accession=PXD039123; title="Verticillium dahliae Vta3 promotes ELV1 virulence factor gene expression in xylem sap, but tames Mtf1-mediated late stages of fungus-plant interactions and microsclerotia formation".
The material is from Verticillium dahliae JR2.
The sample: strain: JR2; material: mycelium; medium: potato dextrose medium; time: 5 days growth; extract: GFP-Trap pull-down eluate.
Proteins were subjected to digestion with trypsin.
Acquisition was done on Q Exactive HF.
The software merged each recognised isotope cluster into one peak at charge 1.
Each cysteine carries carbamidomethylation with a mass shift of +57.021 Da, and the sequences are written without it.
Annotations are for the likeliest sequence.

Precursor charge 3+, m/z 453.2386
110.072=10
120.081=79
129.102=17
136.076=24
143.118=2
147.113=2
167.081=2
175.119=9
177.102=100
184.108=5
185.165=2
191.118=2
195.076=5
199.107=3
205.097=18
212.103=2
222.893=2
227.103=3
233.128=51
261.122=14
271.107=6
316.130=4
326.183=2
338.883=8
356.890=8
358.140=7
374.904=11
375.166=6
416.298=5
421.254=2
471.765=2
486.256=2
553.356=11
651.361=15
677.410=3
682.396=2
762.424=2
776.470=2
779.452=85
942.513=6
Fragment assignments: 110.07 -> imm H, 120.08 -> imm F, 129.10 -> y1-H2O, 136.08 -> imm Y, 147.11 -> y1, 177.10 -> a2, 184.11 -> internal-NP-CO, 199.11 -> internal-PE-CO, 205.10 -> b2, 212.10 -> internal-NP, 227.10 -> internal-PE, 233.13 -> internal-PY-CO, 261.12 -> internal-PY, 375.17 -> internal-NPY, 416.30 -> y3, 471.77 -> y7^2, 553.36 -> y4, 682.40 -> y5, 762.42 -> y6-NH3, 779.45 -> y6, 942.51 -> y7
Best match: GFNPYPEHLRK
Confidence: high
PTMs: none
Molecular formula: C63H92N18O16
Calculated monoisotopic mass: 1356.6939 Da
Bond coverage: 7 of 10
Source protein: GST C-terminal domain-containing protein (BJF96_g2439, A0A2J8DIH4)
Location: 175-185
Species: Verticillium dahliae
Observed mass: 1356.694 Da